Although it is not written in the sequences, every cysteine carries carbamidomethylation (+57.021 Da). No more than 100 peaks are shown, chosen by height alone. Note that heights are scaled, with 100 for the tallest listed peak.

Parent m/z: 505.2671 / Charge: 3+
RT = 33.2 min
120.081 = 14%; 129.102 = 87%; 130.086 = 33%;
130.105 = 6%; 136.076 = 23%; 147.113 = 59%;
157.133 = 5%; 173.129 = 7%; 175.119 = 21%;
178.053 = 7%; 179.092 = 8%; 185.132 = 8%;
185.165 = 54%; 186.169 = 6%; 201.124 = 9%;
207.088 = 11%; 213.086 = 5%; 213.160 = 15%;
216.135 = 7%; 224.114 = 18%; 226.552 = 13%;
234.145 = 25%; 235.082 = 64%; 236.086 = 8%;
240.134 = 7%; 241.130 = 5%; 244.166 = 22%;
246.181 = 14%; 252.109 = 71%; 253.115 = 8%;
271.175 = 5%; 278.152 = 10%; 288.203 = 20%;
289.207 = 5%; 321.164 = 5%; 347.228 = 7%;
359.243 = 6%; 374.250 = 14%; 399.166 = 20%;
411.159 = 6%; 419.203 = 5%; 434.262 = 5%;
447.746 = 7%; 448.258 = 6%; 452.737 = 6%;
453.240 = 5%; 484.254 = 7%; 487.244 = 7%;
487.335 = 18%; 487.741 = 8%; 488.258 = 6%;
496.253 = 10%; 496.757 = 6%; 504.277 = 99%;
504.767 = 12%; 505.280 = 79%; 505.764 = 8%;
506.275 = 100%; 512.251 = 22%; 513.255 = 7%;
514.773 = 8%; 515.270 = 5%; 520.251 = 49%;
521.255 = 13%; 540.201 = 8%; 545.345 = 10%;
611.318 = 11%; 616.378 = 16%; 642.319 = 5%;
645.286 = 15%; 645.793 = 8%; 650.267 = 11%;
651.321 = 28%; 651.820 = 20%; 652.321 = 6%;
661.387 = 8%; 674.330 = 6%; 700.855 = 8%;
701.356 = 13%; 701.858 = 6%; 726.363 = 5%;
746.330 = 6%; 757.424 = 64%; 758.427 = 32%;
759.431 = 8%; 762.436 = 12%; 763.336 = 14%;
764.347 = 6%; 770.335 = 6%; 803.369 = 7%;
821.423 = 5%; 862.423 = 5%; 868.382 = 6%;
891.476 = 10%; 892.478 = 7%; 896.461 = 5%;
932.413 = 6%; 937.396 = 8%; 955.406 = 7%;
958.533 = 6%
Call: IVTGDHETGGLSLSK (firm)
PTMs: none; Molecular formula: C64H108N18O24; Precursor error: +0.7 ppm; Bond coverage: 10 of 14; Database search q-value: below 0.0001; Neutral mass: 1512.779 Da; Cleavage: one end was not made by the enzyme; Order not fixed by the main ion series: T3-D5, G9-L11
Peak identities: 147.113 -> y1 +K, 234.145 -> y2 +S, 347.228 -> y3 +L, 434.262 -> y4 +S, 661.387 -> y7 +GGL, 762.436 -> y8 +T, 891.476 -> y9 +E, 514.773 -> y10++ +H, 651.321 -> y13++ +TGD, 700.855 -> y14++ +V, 213.160 -> b2 +IV, 129.102 -> y1-H2O, 130.086 -> y1-NH3, 216.135 -> y2-H2O, 642.319 -> y13-H2O++, 185.165 -> a2, 411.159 -> int(TGDH), 130.105 -> y1-H2O 13C, 186.169 -> a2 13C, 515.270 -> y10++ 13C, 651.820 -> y13++ 13C, 652.321 -> y13++ 13C2, 701.356 -> y14++ 13C, 701.858 -> y14++ 13C2, 892.478 -> y9 13C

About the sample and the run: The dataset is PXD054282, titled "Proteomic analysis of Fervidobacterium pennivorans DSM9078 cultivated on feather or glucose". The sample comes from Fervidobacterium pennivorans DSM 9078. Sample conditions: strain: DSM 9078; genome: CP003260. Proteins were proteolysed with trypsin. The experiment used Orbitrap Exploris 480 as its mass spectrometer.